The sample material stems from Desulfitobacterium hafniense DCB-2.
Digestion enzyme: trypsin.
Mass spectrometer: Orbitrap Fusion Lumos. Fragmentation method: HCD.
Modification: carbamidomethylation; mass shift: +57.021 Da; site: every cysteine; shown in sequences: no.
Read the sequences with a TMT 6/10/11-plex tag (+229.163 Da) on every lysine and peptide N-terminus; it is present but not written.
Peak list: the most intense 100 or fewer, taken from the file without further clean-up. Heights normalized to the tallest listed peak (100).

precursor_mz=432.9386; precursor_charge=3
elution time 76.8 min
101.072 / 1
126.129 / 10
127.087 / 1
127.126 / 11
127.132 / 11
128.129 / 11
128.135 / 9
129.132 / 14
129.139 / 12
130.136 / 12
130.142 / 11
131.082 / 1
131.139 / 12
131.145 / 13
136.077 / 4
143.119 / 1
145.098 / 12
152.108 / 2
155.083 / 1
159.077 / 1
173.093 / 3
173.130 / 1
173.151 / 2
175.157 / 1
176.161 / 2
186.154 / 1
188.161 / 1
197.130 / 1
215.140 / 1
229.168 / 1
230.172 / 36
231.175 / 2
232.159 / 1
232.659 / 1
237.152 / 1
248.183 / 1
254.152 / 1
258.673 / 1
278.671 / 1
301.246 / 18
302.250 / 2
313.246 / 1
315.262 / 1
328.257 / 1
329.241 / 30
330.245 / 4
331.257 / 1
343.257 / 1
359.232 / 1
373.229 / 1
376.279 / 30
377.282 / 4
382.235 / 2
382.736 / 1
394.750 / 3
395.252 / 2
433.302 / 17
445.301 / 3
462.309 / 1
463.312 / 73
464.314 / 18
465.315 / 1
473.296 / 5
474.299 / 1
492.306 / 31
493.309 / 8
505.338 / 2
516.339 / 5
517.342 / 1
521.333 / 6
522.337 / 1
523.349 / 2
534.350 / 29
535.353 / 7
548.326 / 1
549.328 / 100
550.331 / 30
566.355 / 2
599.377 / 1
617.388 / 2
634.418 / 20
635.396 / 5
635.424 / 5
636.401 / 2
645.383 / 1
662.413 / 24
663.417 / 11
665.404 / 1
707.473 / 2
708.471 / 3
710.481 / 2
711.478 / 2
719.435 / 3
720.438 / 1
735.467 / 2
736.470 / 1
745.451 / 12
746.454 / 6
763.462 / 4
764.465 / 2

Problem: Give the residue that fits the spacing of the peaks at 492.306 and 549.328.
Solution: Gap: 57.022 | Match: glycine (G) | Residue mass: 57.021

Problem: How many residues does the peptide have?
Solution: Its length is 8 residues.

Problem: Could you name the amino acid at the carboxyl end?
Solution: Residue: lysine (K).

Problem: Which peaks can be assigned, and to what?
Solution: 376.28 (y1 +K); 463.31 (y2 +S); 232.16 (y2(2+)); 534.35 (y3 +A); 635.40 (y4 +T); 329.24 (b1 +V); 492.31 (b2 +Y); 549.33 (b3 +G); 662.41 (b4 +L); 763.46 (b5 +T); 445.30 (y2-18); 516.34 (y3-18); 258.67 (y3-18(2+)); 617.39 (y4-18); 745.45 (b5-18); 301.25 (a1); 521.33 (a3); 634.42 (a4); 735.47 (a5); 131.08 (internal-AS-28); 145.10 (internal-TA-28); 155.08 (internal-TA-18); 159.08 (internal-AS); 173.09 (internal-TA); 197.13 (internal-LT-18); 215.14 (internal-LT); 136.08 (immonium Y); 230.17 (intact tag); 126.13 (reporter ion); 127.13 (reporter ion); 127.13 (reporter ion); 128.13 (reporter ion); 128.14 (reporter ion); 129.13 (reporter ion); 129.14 (reporter ion); 130.14 (reporter ion); 130.14 (reporter ion); 131.14 (reporter ion); 131.15 (reporter ion); 231.18 (intact tag iso1); 232.66 (y2(2+) iso1); 302.25 (a1 iso1); 330.25 (b1 iso1); 377.28 (y1 iso1); 464.31 (y2 iso1); 465.32 (y2 iso2); 493.31 (b2 iso1); 517.34 (y3-18 iso1); 522.34 (a3 iso1); 535.35 (y3 iso1); 550.33 (b3 iso1); 635.42 (a4 iso1); 636.40 (y4 iso1); 663.42 (b4 iso1); 736.47 (a5 iso1); 746.45 (b5-18 iso1); 764.47 (b5 iso1)

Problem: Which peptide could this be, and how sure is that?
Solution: VYGLTASK 99%

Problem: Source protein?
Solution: Putative cell wall binding repeat 2-containing protein (Dhaf_4483, B8FWI6), residues 922 to 929.

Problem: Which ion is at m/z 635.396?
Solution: The peak at m/z 635.396 is y4: the last 4 residues (TASK), charge 1+.

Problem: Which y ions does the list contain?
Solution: y1, y2, y3 and y4.